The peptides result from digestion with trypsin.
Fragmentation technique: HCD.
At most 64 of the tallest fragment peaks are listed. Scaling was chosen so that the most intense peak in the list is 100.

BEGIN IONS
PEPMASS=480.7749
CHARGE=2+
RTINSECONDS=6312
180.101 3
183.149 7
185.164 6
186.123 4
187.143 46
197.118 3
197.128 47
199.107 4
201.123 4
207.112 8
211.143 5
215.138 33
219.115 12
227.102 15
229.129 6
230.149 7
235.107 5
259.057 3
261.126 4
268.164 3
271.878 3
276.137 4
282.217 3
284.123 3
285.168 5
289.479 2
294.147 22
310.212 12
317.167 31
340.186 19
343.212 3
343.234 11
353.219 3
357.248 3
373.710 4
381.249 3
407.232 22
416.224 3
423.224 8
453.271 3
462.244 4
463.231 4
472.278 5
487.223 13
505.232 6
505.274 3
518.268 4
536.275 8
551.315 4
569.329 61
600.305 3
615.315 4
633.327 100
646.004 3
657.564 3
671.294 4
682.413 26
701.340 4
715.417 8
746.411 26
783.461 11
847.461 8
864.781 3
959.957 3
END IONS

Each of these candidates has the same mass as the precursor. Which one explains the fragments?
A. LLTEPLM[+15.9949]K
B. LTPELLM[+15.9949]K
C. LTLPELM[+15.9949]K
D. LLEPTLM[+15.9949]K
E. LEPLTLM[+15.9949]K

C.

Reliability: almost certain
Assigned peaks: {"183.149": "LP-CO internal", "187.143": "a2", "197.128": "b2-H2O", "199.107": "PE-CO internal", "211.143": "LP internal", "215.138": "b2", "227.102": "PE internal", "230.149": "y2-CH4SO", "261.126": "LM[+15.9949] internal", "276.137": "y2-H2O", "285.168": "y5-CH4SO²⁺", "294.147": "y2", "310.212": "b3-H2O", "317.167": "y5²⁺", "340.186": "LPE internal", "343.234": "y3-CH4SO", "373.710": "y6²⁺", "407.232": "y3", "453.271": "LPEL internal", "472.278": "y4-CH4SO", "487.223": "PELM[+15.9949] internal", "518.268": "y4-H2O", "536.275": "y4", "569.329": "y5-CH4SO", "615.315": "y5-H2O", "633.327": "y5", "682.413": "y6-CH4SO", "746.411": "y6", "783.461": "y7-CH4SO", "847.461": "y7"}